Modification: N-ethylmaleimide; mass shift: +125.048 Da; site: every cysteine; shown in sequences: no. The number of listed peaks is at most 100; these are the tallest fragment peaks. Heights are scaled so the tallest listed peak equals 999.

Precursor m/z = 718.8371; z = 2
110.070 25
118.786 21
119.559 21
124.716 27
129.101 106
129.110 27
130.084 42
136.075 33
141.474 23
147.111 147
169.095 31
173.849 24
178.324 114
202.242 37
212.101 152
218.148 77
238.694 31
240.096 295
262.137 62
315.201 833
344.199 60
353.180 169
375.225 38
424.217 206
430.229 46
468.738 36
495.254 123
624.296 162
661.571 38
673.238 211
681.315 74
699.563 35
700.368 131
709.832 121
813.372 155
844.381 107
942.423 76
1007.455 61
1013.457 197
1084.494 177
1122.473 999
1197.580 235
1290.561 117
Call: QE[-18.0106]LAAEGYYDPAK
P(correct): 0.90
PTMs: dehydration on E2
Monoisotopic mass: 1435.6620 Da
Precursor mass error: -1.6 ppm
Share of listed intensity explained: 83%
Backbone bonds with an ion: 11 of 12
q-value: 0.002
Measured neutral mass: 1435.660 Da
Residues the ladder does not order: Q1-E2
What each peak is: 1122.473 b10, 315.201 y3, 240.096 b2, 1197.580 y11, 424.217 b4, 1013.457 y9, 1084.494 y10, 353.180 b3, 624.296 b6, 813.372 y7, 212.101 a2, 147.111 y1, 495.254 b5, 709.832 parent-H2O^2+, 1290.561 b12, 844.381 b8, 129.101 y1-H2O, 218.148 y2, 942.423 y8, 681.315 b7, 1007.455 b9, 430.229 y4, 130.084 y1-NH3, 136.075 imm Y, 169.095 internal-PA

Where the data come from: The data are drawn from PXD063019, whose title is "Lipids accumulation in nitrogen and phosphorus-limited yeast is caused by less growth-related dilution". Species listed for the study: Yarrowia lipolytica and Rhodotorula toruloides. Sample conditions: strain: IFO0880; material: cells; method: label-free data-dependent acquisition, Orbitrap Fusion Lumos. Proteolysis: trypsin. Frag. method: HCD.